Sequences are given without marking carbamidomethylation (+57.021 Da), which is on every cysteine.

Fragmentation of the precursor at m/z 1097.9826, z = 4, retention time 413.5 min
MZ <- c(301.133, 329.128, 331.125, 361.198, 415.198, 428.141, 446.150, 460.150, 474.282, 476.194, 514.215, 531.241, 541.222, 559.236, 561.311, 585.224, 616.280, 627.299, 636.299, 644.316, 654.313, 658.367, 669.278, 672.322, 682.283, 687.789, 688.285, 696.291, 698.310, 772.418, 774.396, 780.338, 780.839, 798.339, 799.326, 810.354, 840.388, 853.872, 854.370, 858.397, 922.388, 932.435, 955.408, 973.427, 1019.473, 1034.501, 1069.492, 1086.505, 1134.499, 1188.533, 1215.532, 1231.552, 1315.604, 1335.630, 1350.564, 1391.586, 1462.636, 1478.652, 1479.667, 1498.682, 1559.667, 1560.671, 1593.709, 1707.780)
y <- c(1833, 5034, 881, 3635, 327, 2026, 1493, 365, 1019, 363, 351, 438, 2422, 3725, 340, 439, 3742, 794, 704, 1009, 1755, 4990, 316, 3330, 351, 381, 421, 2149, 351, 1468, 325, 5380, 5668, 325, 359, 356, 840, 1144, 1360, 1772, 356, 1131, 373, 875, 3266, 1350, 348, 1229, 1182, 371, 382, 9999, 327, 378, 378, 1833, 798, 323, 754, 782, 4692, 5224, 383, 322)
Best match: DGTGELVWDLTQYDFQQQLDDNTFPACPDSCNPSLWR (low, 55%) or DGTGEVLWDLTQYDFQQQLDDNTFPACPDSCNPSLWR (low, 45%)
The peaks leave doubt about the order of one residue pair.
Annotation, taking the likeliest candidate: 1231.552 is y10, 780.839 is y13^2 M+1, 780.338 is y13^2, 1560.671 is y13 M+1, 329.128 is internal PAC, 658.367 is y5, 1559.667 is y13, 616.280 is y10^2, 559.236 is y9-NH3^2, 361.198 is y2, 672.322 is b7, 1019.473 is y8, 696.291 is y11^2, 1391.586 is y11, 858.397 is b8, 654.313 is b7-H2O, 446.150 is internal DDNT, 772.418 is y6, 854.370 is y14^2 M+1, 1086.505 is b10, 1134.499 is y9, 853.872 is y14^2, 932.435 is y7, 474.282 is y3, 331.125 is b4, 973.427 is b9, 840.388 is b8-H2O, 1462.636 is y12, 688.285 is y11-NH3^2 M+1, 1593.709 is b14, 687.789 is y11-NH3^2, 955.408 is b9-H2O, 460.150 is internal CPDS, 476.194 is internal FPAC, 561.311 is y4, 1315.604 is b12, 415.198 is internal WDL

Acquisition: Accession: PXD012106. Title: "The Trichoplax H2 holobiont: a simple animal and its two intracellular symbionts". The sample material stems from Trichoplax sp. H2. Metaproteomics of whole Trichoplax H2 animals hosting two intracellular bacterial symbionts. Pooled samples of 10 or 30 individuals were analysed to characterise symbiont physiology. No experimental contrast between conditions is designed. The digesting enzyme was trypsin. Instrument = Q Exactive; fragmentation = HCD.